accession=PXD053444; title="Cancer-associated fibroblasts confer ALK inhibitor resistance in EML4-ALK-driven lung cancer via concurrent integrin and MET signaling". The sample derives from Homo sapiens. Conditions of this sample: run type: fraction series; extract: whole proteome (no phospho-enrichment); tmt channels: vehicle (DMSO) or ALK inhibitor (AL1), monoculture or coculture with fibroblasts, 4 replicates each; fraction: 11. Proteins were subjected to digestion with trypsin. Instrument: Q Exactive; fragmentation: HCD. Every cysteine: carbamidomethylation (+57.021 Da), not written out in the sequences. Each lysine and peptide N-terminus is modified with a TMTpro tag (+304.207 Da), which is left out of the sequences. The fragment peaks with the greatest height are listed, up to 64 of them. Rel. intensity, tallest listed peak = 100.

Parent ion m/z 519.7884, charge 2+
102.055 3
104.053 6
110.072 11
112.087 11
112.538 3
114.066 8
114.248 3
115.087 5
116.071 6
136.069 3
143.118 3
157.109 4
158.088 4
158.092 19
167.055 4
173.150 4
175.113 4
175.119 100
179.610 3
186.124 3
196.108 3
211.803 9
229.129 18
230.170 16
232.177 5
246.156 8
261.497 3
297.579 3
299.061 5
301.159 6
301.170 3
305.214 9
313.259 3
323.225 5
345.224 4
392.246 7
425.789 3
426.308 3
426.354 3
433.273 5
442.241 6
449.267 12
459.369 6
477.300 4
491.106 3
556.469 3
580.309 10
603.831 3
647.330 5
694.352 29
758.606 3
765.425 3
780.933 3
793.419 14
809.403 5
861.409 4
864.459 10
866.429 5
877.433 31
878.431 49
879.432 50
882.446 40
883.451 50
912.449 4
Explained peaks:
imm(M) 104.053
imm(R-NH3) 112.087
y1-H2O 157.109
y1-NH3 158.092
y1 175.119
y2-NH3 229.129
y2 246.156
cleaved tag 305.214
y3 345.224
b1 392.246
y4-NH3 442.241
b2 449.267
b3 580.309
y6 647.330
b4 694.352
a5 765.425
b5 793.419
b6 864.459
Candidates: {"SGMNVAR": 0.99}
Modifications: only the fixed ones
Formula: C36[13C]7H76N12[15N]2O13S
Calculated monoisotopic mass: 1037.5613 Da
Cleavages seen: 6 of 6
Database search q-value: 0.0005
Observed mass: 1037.562 Da
Stretches of unproven order: none